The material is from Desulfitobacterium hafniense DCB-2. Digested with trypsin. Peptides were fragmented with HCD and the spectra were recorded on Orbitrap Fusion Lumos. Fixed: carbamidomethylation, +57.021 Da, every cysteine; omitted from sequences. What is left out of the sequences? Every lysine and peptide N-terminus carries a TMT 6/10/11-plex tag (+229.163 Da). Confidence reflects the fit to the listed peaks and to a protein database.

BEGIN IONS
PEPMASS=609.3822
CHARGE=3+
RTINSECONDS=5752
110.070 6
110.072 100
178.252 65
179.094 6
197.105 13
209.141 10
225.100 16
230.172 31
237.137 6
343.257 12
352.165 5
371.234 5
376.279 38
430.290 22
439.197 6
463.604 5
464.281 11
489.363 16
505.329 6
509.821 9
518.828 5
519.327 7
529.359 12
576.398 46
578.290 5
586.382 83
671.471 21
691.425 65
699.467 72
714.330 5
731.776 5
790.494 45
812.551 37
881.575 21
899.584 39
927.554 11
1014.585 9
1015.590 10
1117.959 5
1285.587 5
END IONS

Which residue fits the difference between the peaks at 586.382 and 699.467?
Between the peaks lies a gap of 113.085, matching leucine or isoleucine (L/I), for which the residue mass is 113.084.

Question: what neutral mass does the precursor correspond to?
1825.125 Da, obtained as 3 × (m/z − 1.00728).

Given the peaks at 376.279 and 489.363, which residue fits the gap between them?
The difference is 113.084, which corresponds to leucine or isoleucine (L/I), residue mass 113.084.

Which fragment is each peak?
110.072 Imm-H, 197.105 int SH-CO, 209.141 int HV-CO, 225.100 int SH, 230.172 whole tag, 237.137 int HV, 343.257 b1, 352.165 int HVD, 371.234 int GIIS, 376.279 y1, 430.290 b2, 439.197 int SHVD, 464.281 y6^2+, 489.363 y2, 509.821 b8-H2O^2+, 518.828 b8^2+, 529.359 b3, 576.398 y3, 586.382 b4, 671.471 a5, 691.425 y4, 699.467 b5, 790.494 y5, 812.551 b6, 881.575 b7-H2O, 899.584 b7, 927.554 y6, 1014.585 y7, 1015.590 y7 iso1

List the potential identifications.
LSVGIISHVDSIK (firm, 99%)

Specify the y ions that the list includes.
y1, y2, y3, y4, y5, y6 and y7.

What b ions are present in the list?
b1, b2, b3, b4, b5, b6, b7 and b8.